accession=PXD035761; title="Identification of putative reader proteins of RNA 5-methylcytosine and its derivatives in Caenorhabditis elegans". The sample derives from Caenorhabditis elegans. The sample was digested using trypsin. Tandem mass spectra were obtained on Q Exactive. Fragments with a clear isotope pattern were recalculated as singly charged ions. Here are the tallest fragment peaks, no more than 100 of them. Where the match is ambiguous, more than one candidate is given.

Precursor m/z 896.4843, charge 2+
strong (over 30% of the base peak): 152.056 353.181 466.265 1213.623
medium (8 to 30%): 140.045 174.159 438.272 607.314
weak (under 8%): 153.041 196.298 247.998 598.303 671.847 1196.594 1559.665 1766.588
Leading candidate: (-17.03)-QQLIIPGNNAEEVQKK (0.60)
Interpreted peaks: 353.181 is b3; 438.272 is a4; 466.265 is b4; 598.303 is y11-H2O(2+); 607.314 is y11(2+); 1196.594 is y11-NH3; 1213.623 is y11